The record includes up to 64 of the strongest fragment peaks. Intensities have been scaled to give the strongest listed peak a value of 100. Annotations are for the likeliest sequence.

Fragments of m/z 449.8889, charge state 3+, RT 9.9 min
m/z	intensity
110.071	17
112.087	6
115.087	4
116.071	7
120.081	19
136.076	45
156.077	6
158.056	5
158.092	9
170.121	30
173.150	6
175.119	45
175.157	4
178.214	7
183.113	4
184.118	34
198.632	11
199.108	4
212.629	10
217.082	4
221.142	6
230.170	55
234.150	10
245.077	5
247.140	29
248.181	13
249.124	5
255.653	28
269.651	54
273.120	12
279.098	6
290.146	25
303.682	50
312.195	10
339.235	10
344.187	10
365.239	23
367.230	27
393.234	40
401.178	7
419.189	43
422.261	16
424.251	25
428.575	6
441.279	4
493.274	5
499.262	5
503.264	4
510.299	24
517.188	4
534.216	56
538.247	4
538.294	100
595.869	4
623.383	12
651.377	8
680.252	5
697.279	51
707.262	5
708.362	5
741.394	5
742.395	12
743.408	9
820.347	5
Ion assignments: y1 +R (175.12); y2 +D (290.15); y3 +E (419.19); y4 +D (534.22); y5 +Y (697.28); b1 +[+229.1629]-H (367.23); b1^2+ (184.12); b2 +G (424.25); b2^2+ (212.63); b3 +N (538.29); b3^2+ (269.65); b4 +I (651.38); y1-17 (158.09); y2-17 (273.12); y3-18 (401.18); y4-17 (517.19); y5-17 (680.25); a1 (339.24); a3 (510.30); a4 (623.38); internal-DE-28 (217.08); internal-DE (245.08); internal-YD (279.10); H immonium (110.07); R-17 immonium (112.09); Y immonium (136.08); tag ion (230.17)
Peptide call: [+229.1629]-HGNIYDEDR
Probability: 0.99
Elemental formula: C54[13C]4H87N16[15N]O20; Calculated mass: 1346.6418 Da; Share of listed intensity explained: 63%; Cleavages seen: 8 of 8; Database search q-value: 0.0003; Source protein: Sushi domain-containing protein (LOC101085428, A0ABI7WAM4); Neutral mass: 1346.645 Da

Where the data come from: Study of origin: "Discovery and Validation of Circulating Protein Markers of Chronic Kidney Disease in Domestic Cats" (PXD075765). The biological source of the sample is Felis catus. Cleavage enzyme: trypsin. Spectra were acquired on Orbitrap Fusion Lumos.